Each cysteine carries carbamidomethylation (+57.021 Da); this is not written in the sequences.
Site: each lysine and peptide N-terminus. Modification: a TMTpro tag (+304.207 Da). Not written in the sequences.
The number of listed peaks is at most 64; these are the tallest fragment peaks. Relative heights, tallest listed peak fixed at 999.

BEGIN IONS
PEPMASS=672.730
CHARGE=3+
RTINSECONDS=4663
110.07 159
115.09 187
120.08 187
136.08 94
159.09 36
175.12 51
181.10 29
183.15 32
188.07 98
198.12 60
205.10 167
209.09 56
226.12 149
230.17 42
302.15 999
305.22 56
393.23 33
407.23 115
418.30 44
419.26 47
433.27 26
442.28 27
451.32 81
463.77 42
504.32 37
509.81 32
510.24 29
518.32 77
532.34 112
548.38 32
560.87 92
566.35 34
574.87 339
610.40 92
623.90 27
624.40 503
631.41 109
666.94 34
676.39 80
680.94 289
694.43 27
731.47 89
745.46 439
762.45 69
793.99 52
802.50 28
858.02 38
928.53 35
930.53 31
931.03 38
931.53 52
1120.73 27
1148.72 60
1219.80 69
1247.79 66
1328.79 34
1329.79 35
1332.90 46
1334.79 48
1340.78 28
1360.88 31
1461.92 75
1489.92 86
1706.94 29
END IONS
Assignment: HLRPGGILVLEPQPW - 0.99
PTMs: only the fixed ones; Chemical formula: C89[13C]7H151N23[15N]2O22; Calculated mass: 2015.1641 Da; Explained intensity: 63%; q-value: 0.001; From protein: 7SK snRNA methylphosphate capping enzyme (MEPCE, Q7L2J0); Neutral mass: 2015.168 Da
Peaks accounted for: 110.07 -> imm. H, 159.09 -> imm. W, 198.12 -> PQ-CO internal, 205.10 -> y1, 226.12 -> PQ internal, 302.15 -> y2, 305.22 -> tag ion, 433.27 -> b5++, 442.28 -> b1, 509.81 -> b7-NH3++, 510.24 -> y4-NH3, 518.32 -> b7++, 566.35 -> b8-NH3++, 574.87 -> b8++, 624.40 -> b9++, 680.94 -> b10++, 694.43 -> b3-NH3, 745.46 -> b11++, 793.99 -> b12++, 858.02 -> b13++, 1120.73 -> a8, 1148.72 -> b8, 1219.80 -> a9, 1247.79 -> b9, 1360.88 -> b10, 1461.92 -> a11, 1489.92 -> b11

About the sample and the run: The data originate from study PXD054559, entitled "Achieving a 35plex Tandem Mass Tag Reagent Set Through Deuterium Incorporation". Sampled organism(s): Homo sapiens. Conditions of this sample: material: cells. The peptides come from proteins digested with trypsin. For these spectra the fragmentation method was HCD.